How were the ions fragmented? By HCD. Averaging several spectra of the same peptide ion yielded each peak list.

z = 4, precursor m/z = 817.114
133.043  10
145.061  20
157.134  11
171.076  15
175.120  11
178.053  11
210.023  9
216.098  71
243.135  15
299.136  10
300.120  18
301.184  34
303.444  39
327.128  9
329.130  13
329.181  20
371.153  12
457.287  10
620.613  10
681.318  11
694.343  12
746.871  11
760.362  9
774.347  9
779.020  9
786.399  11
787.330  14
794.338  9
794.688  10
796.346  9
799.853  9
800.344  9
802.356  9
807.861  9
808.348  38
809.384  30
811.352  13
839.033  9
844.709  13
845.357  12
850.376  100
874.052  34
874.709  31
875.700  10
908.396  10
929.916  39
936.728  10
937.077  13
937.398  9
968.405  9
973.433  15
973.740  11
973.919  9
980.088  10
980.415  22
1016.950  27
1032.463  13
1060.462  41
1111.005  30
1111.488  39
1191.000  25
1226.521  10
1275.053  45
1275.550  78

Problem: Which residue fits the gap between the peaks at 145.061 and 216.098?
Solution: The gap comes to 71.037. The residue that fits is alanine (A), residue mass 71.037.

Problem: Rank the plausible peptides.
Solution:
1. SGAIESTAPAC(cam)TSSSPC(cam)SLKEHC(cam)SAC(cam)GPLSR [0.99]

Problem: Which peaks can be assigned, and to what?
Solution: 133.043 -> imm(C(cam)) | 145.061 -> b2 | 175.120 -> y1 | 216.098 -> b3 | 243.135 -> int. IE | 301.184 -> a4 | 329.130 -> int. PAC(cam) | 329.181 -> b4 | 760.362 -> y7 | 794.338 -> y21+++ | 850.376 -> y23+++ | 874.052 -> y24+++ | 929.916 -> y16++ | 936.728 -> y26+++ | 937.077 -> y26+++ isotope | 937.398 -> y26+++ 2nd isotope | 973.433 -> y17++ | 973.919 -> y17++ isotope | 1016.950 -> y18++ | 1060.462 -> y19++ | 1111.005 -> y20++ | 1191.000 -> y21++ | 1226.521 -> y22++ | 1275.053 -> y23++ | 1275.550 -> y23++ isotope